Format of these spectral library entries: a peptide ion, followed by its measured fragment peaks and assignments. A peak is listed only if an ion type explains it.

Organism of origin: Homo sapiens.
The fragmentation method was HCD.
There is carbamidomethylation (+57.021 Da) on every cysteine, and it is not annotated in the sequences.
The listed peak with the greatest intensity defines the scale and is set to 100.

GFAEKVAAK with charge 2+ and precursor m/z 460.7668
120.082 | 56 imm. F
129.103 | 28 y1-H2O
130.087 | 14 y1-NH3
147.114 | 22 y1
173.093 | 2 AE-CO internal
177.103 | 100 a2
201.088 | 6 AE internal
201.125 | 1 y2-NH3
205.099 | 44 b2
218.152 | 14 y2
219.114 | 1 FA internal
276.136 | 11 b3
289.189 | 17 y3
329.185 | 8 AEK internal
358.721 | 25 y7++
370.246 | 3 y4-H2O
388.258 | 17 y4
405.177 | 2 b4
428.252 | 13 AEKV internal
432.254 | 14 y8++
516.354 | 21 y5
627.388 | 3 y6-H2O
632.340 | 9 b6
645.397 | 30 y6
698.424 | 2 y7-H2O
699.404 | 2 y7-NH3
703.377 | 8 b7
716.434 | 71 y7
774.419 | 3 b8
How sure: very high

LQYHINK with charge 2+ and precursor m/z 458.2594
110.072 | 26 imm. H
129.103 | 43 y1-H2O
130.087 | 20 y1-NH3
136.076 | 8 imm. Y
147.114 | 28 y1
223.156 | 16 HI-CO internal
225.124 | 41 b2-NH3
228.136 | 5 IN internal
242.151 | 44 b2
243.148 | 8 y2-H2O
244.131 | 15 y2-NH3
251.152 | 23 HI internal
261.157 | 44 y2
273.136 | 12 YH-CO internal
301.131 | 100 YH internal
357.213 | 5 y3-NH3
365.195 | 6 HIN internal
374.242 | 49 y3
393.203 | 10 y6-NH3++
414.216 | 77 YHI internal
429.191 | 13 QYH internal
493.291 | 6 y4-H2O
511.301 | 27 y4
514.282 | 7 a4
524.262 | 6 b4-H2O
525.250 | 13 b4-NH3
528.260 | 16 YHIN internal
542.276 | 13 b4
627.367 | 5 a5
655.362 | 5 b5
657.342 | 10 y5-NH3
674.366 | 74 y5
785.400 | 16 y6-NH3
802.424 | 6 y6
How sure: very high

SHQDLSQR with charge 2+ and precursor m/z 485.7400
110.071 | 24 imm. H
158.092 | 3 y1-NH3
175.119 | 26 y1
197.103 | 12 a2
207.087 | 10 b2-H2O
216.098 | 3 SQ internal
225.098 | 100 b2
266.123 | 3 HQ internal
286.151 | 6 y2-NH3
303.177 | 8 y2
335.146 | 3 b3-H2O
353.156 | 8 b3
373.183 | 3 y3-NH3
381.152 | 2 HQD internal
390.209 | 16 y3
442.223 | 15 y7++
468.180 | 5 b4
477.224 | 3 precursor-NH3++
503.293 | 59 y4
601.289 | 5 y5-NH3
618.319 | 40 y5
728.367 | 9 y6-H2O
729.356 | 26 y6-NH3
746.378 | 67 y6
How sure: very high

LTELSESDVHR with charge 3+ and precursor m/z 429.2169
110.072 | 12 imm. H
156.592 | 5 y2++
173.129 | 8 LS-CO internal
175.119 | 55 y1
187.144 | 52 a2
189.087 | 16 SE-CO internal
197.128 | 50 b2-H2O
199.071 | 19 SE-H2O internal
201.123 | 11 LS internal
203.102 | 40 TE-CO internal
206.126 | 9 y3++
213.087 | 14 TE-H2O internal
215.139 | 77 b2
217.082 | 23 SE internal
225.123 | 13 EL-H2O internal
231.097 | 55 TE internal
243.134 | 8 EL internal
294.168 | 6 y2-H2O
295.150 | 5 y2-NH3
307.156 | 10 y5++
312.180 | 40 y2
326.171 | 15 b3-H2O
344.181 | 8 b3
362.671 | 9 y6-H2O++
406.186 | 5 y7-H2O++
411.246 | 75 y3
415.193 | 15 y7++
471.735 | 8 y8++
526.273 | 34 y4
595.296 | 7 y5-H2O
613.305 | 93 y5
724.341 | 7 y6-H2O
742.349 | 42 y6
811.367 | 12 y7-H2O
829.379 | 100 y7
942.462 | 26 y8
How sure: very high